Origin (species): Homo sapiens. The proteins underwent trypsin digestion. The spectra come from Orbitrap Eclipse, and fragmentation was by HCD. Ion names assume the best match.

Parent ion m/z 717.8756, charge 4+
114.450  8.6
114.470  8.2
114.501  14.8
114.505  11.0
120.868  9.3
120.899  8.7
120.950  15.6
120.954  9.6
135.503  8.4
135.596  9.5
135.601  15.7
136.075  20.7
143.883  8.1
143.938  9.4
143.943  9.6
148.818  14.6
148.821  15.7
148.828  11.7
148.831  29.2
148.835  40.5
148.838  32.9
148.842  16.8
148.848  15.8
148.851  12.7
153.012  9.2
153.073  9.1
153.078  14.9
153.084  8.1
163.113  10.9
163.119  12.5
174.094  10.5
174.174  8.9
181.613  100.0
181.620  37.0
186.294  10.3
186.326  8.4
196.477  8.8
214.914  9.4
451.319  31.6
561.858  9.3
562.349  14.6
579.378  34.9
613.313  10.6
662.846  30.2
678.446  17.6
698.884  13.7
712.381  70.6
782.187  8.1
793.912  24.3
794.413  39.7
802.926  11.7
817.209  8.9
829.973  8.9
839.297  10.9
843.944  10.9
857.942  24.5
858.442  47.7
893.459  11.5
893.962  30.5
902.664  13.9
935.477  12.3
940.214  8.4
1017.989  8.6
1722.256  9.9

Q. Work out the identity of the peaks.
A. 451.319 is y1 +K[TMTpro] | 579.378 is y2 +Q | 678.446 is y3 +V | 613.313 is b7 2+ | 662.846 is b8 2+ +V | 712.381 is b9 2+ +V | 793.912 is b10 2+ +Y | 857.942 is b11 2+ +Q | 893.459 is b12 2+ +A | 562.349 is y2-NH3 | 136.075 is immonium Y | 794.413 is b10 2+ 13C | 858.442 is b11 2+ 13C

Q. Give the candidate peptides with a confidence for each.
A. [TMTpro]-IMDRFEEVVYQAM[Oxidation]EEVQK[TMTpro]
Match probability: 99%

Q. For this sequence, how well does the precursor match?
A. Theoretical m/z = 717.8746, thus error = +1.3 ppm.

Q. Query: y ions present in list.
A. y1, y2 and y3.

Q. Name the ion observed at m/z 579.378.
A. That peak, m/z 579.378, is y2: the last 2 residues (QK), charge 1+.